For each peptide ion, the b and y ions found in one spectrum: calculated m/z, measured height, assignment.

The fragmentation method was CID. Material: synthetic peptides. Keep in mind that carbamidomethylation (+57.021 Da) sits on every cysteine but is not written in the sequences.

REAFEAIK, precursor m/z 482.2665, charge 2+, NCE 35
- 147.1128=14 <y1>
- 252.6319=1 <b4++>
- 260.1969=9 <y2>
- 286.1510=2 <b2>
- 304.1761=1 <y5++>
- 317.1532=1 <b5++>
- 331.2340=24 <y3>
- 339.6947=1 <y6++>
- 352.6718=3 <b6++>
- 357.1881=1 <b3>
- 404.2160=1 <y7++>
- 409.2138=1 <b7++>
- 460.2766=2 <y4>
- 504.2565=5 <b4>
- 607.3450=1 <y5>
- 633.2991=50 <b5>
- 678.3821=3 <y6>
- 704.3362=76 <b6>
- 807.4247=4 <y7>
- 817.4203=100 <b7>

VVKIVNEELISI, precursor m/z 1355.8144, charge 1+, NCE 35
- 440.3231=1 <b4>
- 539.3915=2 <b5>
- 574.3447=1 <y5>
- 653.4344=4 <b6>
- 782.4771=6 <b7>
- 817.4302=1 <y7>
- 911.5197=11 <b8>
- 1024.6038=29 <b9>
- 1137.6877=100 <b10>
- 1157.6776=4 <y10>
- 1224.7198=32 <b11>
- 1256.7460=1 <y11>

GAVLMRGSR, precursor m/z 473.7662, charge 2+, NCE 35
- 175.1190=38 <y1>
- 228.1343=40 <b3>
- 238.1404=3 <y4++>
- 262.1510=9 <y2>
- 319.1725=11 <y3>
- 341.2183=15 <b4>
- 343.1943=22 <b7++>
- 360.2027=48 <y6++>
- 409.7369=57 <y7++>
- 445.2555=100 <y8++>
- 685.3814=93 <b7>
- 719.3981=70 <y6>
- 772.4134=3 <b8>
- 818.4665=16 <y7>

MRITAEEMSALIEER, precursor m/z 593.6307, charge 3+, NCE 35
- 175.1190=2 <y1>
- 201.1201=2 <b3++>
- 217.1057=1 <y3++>
- 273.6477=1 <y4++>
- 287.1625=1 <b5++>
- 288.1489=2 <b2>
- 304.1616=19 <y2>
- 330.1898=7 <y5++>
- 365.7083=3 <y6++>
- 401.2329=2 <b3>
- 409.2243=8 <y7++>
- 416.2051=6 <b7++>
- 433.2041=64 <y3>
- 474.7446=6 <y8++>
- 481.7253=11 <b8++>
- 502.2806=4 <b4>
- 525.2413=24 <b9++>
- 539.2659=3 <y9++>
- 546.2882=99 <y4>
- 573.3177=8 <b5>
- 603.7872=11 <y10++>
- 617.3019=100 <b11++>
- 639.3057=1 <y11++>
- 659.3723=61 <y5>
- 673.8440=72 <b12++>
- 702.3604=7 <b6>
- 730.4094=21 <y6>
- 738.3653=32 <b13++>
- 746.3716=2 <y13++>
- 802.8866=17 <b14++>
- 817.4414=22 <y7>
- 824.4222=2 <y14++>
- 831.4029=11 <b7>
- 948.4819=3 <y8>
- 962.4434=6 <b8>
- 1049.4755=3 <b9>
- 1077.5245=1 <y9>
- 1120.5126=7 <b10>
- 1233.5966=2 <b11>
- 1346.6807=1 <b12>

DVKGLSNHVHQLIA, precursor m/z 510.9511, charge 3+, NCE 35
- 172.1024=1 <b3++>
- 203.1390=3 <y2>
- 215.1026=1 <b2>
- 257.1552=1 <b5++>
- 291.1739=1 <y5++>
- 316.2231=1 <y3>
- 343.1976=1 <b3>
- 400.2191=1 <b4>
- 409.2376=1 <y7++>
- 426.2221=2 <b8++>
- 466.2591=9 <y8++>
- 475.7563=3 <b9++>
- 544.2858=3 <b10++>
- 566.3171=1 <y10++>
- 581.3406=1 <y5>
- 594.8278=1 <y11++>
- 600.3351=1 <b6>
- 608.3151=17 <b11++>
- 658.8753=3 <y12++>
- 664.8571=100 <b12++>
- 680.4090=1 <y6>
- 708.4095=1 <y13++>
- 714.3781=1 <b7>
- 721.3992=18 <b13++>
- 817.4679=1 <y7>
- 851.4370=1 <b8>
- 931.5108=1 <y8>
- 950.5054=1 <b9>
- 1087.5643=1 <b10>

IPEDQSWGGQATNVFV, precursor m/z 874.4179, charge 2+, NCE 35
- 265.1547=16 <y2>
- 340.1867=3 <b3>
- 364.2231=3 <y3>
- 455.2137=3 <b4>
- 478.2660=7 <y4>
- 579.3137=12 <y5>
- 583.2722=15 <b5>
- 650.3508=13 <y6>
- 670.3043=16 <b6>
- 778.4094=10 <y7>
- 835.4308=13 <y8>
- 856.3835=100 <b7>
- 892.4523=27 <y9>
- 913.4050=12 <b8>
- 970.4265=5 <b9>
- 1078.5316=15 <y10>
- 1098.4851=30 <b10>
- 1165.5636=14 <y11>
- 1169.5222=19 <b11>
- 1270.5698=19 <b12>
- 1293.6222=1 <y12>
- 1384.6128=13 <b13>
- 1408.6492=3 <y13>
- 1483.6812=77 <b14>
- 1630.7496=1 <b15>
- 1634.7445=1 <y15>

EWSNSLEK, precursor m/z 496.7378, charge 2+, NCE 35
- 147.1128=19 <y1>
- 276.1554=39 <y2>
- 316.1292=8 <b2>
- 339.1768=6 <y6++>
- 389.2395=18 <y3>
- 403.1612=1 <b3>
- 432.2165=1 <y7++>
- 476.2715=78 <y4>
- 517.2042=1 <b4>
- 590.3144=53 <y5>
- 604.2361=2 <b5>
- 677.3464=100 <y6>
- 717.3203=12 <b6>
- 846.3629=1 <b7>
- 863.4258=1 <y7>

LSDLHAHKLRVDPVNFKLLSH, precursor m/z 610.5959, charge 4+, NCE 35
- 201.1234=2 <b2>
- 235.1421=2 <y4++>
- 243.1088=9 <y2>
- 248.8183=1 <y6+++>
- 258.8013=1 <b7+++>
- 286.8326=1 <y7+++>
- 299.1896=4 <y5++>
- 316.1503=7 <b3>
- 319.1689=2 <b6++>
- 319.8554=1 <y8+++>
- 339.1943=1 <b9+++>
- 356.1928=6 <y3>
- 372.7238=7 <y6++>
- 390.5486=2 <y10+++>
- 391.2280=1 <b10+++>
- 423.5714=1 <y11+++>
- 424.2508=2 <b11+++>
- 429.7452=6 <y7++>
- 462.5931=15 <b12+++>
- 469.2769=28 <y4>
- 475.6051=1 <y12+++>
- 479.2794=15 <y8++>
- 494.9440=8 <b13+++>
- 508.2878=3 <b9++>
- 513.2998=6 <y13+++>
- 527.8058=47 <y9++>
- 527.9669=47 <b14+++>
- 565.9811=29 <b15+++>
- 566.2933=29 <b5>
- 585.3193=12 <y10++>
- 586.3384=12 <b10++>
- 597.3719=20 <y5>
- 601.6844=43 <y15+++>
- 615.0040=1 <b16+++>
- 625.3635=22 <y16+++>
- 634.8535=3 <y11++>
- 635.8726=3 <b11++>
- 637.3304=18 <b6>
- 657.7023=21 <b17+++>
- 671.0498=51 <y17+++>
- 693.3860=100 <b12++>
- 695.3970=14 <b18+++>
- 708.7445=31 <y18+++>
- 712.9041=6 <y12++>
- 733.0917=12 <b19+++>
- 741.9124=12 <b13++>
- 744.4403=11 <y6>
- 747.0868=52 <y19+++>
- 762.1024=25 <b20+++>
- 769.4461=4 <y13++>
- 774.3893=7 <b7>
- 776.0975=47 <y20+++>
- 791.4467=36 <b14++>
- 833.4936=7 <y14++>
- 848.4681=44 <b15++>
- 858.4832=16 <y7>
- 902.0230=4 <y15++>
- 902.4843=8 <b8>
- 922.0023=37 <b16++>
- 937.5416=5 <y16++>
- 957.5516=4 <y8>
- 986.0498=6 <b17++>
- 1006.0710=1 <y17++>
- 1015.5684=1 <b9>
- 1042.5918=4 <b18++>
- 1054.6044=15 <y9>
- 1062.6130=1 <y18++>
- 1099.1338=1 <b19++>
- 1120.1266=1 <y19++>
- 1169.6313=1 <y10>
- 1171.6694=1 <b10>
- 1268.6997=1 <y11>
- 1270.7379=1 <b11>
- 1385.7648=2 <b12>
- 1424.8009=1 <y12>

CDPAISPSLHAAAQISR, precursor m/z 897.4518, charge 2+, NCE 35
- 262.1510=1 <y2>
- 276.0649=1 <b2>
- 373.1176=1 <b3>
- 375.2350=1 <y3>
- 427.2356=1 <y8++>
- 444.1548=5 <b4>
- 503.2936=2 <y4>
- 527.2936=1 <y10++>
- 557.2388=11 <b5>
- 574.3307=3 <y5>
- 575.8200=2 <y11++>
- 619.3360=5 <y12++>
- 644.2708=7 <b6>
- 645.3679=6 <y6>
- 646.3086=1 <b13++>
- 675.8781=3 <y13++>
- 711.3966=1 <y14++>
- 716.4050=5 <y7>
- 741.3236=1 <b7>
- 759.9230=100 <y15++>
- 810.3959=1 <b16++>
- 817.4365=1 <y16++>
- 828.3557=1 <b8>
- 853.4639=8 <y8>
- 941.4397=2 <b9>
- 966.5479=1 <y9>
- 1053.5800=3 <y10>
- 1078.4987=2 <b10>
- 1149.5358=2 <b11>
- 1150.6327=31 <y11>
- 1220.5729=2 <b12>
- 1237.6648=41 <y12>
- 1291.6100=2 <b13>
- 1350.7488=3 <y13>
- 1419.6686=1 <b14>
- 1421.7859=1 <y14>
- 1518.8387=1 <y15>
- 1532.7526=1 <b15>
- 1619.7847=1 <b16>
- 1633.8656=1 <y16>

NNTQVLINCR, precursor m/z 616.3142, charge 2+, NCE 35
- 175.1190=1 <y1>
- 229.0931=15 <b2>
- 330.1408=8 <b3>
- 335.1496=16 <y2>
- 338.1840=2 <y5++>
- 449.1925=100 <y3>
- 458.1994=11 <b4>
- 502.2713=36 <y8++>
- 557.2678=36 <b5>
- 559.2928=6 <y9++>
- 562.2766=59 <y4>
- 670.3519=22 <b6>
- 675.3607=82 <y5>
- 774.4291=43 <y6>
- 783.4359=29 <b7>
- 897.4789=5 <b8>
- 902.4877=30 <y7>
- 1003.5353=24 <y8>
- 1057.5095=3 <b9>
- 1117.5782=1 <y9>

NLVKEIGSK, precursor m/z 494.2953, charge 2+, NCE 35
- 147.1128=1 <y1>
- 228.1343=25 <b2>
- 228.1525=25 <b4++>
- 234.1448=3 <y2>
- 291.1663=8 <y3>
- 327.2027=29 <b3>
- 331.1976=1 <y6++>
- 349.2158=1 <b6++>
- 380.7318=12 <y7++>
- 404.2504=24 <y4>
- 421.2425=1 <b8++>
- 437.2738=22 <y8++>
- 455.2976=2 <b4>
- 533.2930=23 <y5>
- 584.3402=14 <b5>
- 661.3879=74 <y6>
- 697.4243=5 <b6>
- 754.4457=3 <b7>
- 760.4564=100 <y7>
- 841.4778=4 <b8>
- 873.5404=1 <y8>

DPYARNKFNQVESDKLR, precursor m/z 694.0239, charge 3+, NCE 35
- 208.6526=1 <y3++>
- 213.0870=1 <b2>
- 288.2030=3 <y2>
- 302.1479=1 <b5++>
- 309.6821=1 <y5++>
- 359.1694=2 <b6++>
- 374.2034=1 <y6++>
- 376.1503=6 <b3>
- 416.2980=55 <y3>
- 423.2169=2 <b7++>
- 447.1874=3 <b4>
- 487.7669=14 <y8++>
- 496.7511=11 <b8++>
- 531.3250=9 <y4>
- 544.7884=20 <y9++>
- 553.7725=8 <b9++>
- 603.2885=4 <b5>
- 617.8018=12 <b10++>
- 618.3226=58 <y10++>
- 618.3569=58 <y5>
- 667.3360=22 <b11++>
- 682.3701=14 <y11++>
- 717.3315=5 <b6>
- 731.8573=12 <b12++>
- 739.3915=3 <y12++>
- 747.3995=100 <y6>
- 775.3734=43 <b13++>
- 817.4421=8 <y13++>
- 832.8868=52 <b14++>
- 845.4265=13 <b7>
- 846.4680=55 <y7>
- 852.9606=30 <y14++>
- 896.9343=7 <b15++>
- 934.4923=21 <y15++>
- 953.4763=11 <b16++>
- 974.5266=14 <y8>
- 983.0187=1 <y16++>
- 992.4948=6 <b8>
- 1088.5695=14 <y9>
- 1106.5377=1 <b9>
- 1234.5963=1 <b10>
- 1235.6378=5 <y10>
- 1333.6648=1 <b11>
- 1549.7394=1 <b13>
- 1664.7664=1 <b14>

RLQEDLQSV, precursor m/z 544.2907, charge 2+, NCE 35
- 205.1183=37 <y2>
- 264.1505=1 <b4++>
- 270.1924=2 <b2>
- 321.6639=1 <b5++>
- 333.1768=9 <y3>
- 378.2060=5 <b6++>
- 398.2510=8 <b3>
- 442.2352=17 <b7++>
- 446.2609=4 <y4>
- 485.7513=100 <b8++>
- 527.2936=40 <b4>
- 561.2878=3 <y5>
- 642.3206=8 <b5>
- 690.3304=3 <y6>
- 755.4046=23 <b6>
- 818.3890=2 <y7>
- 883.4632=90 <b7>
- 970.4952=8 <b8>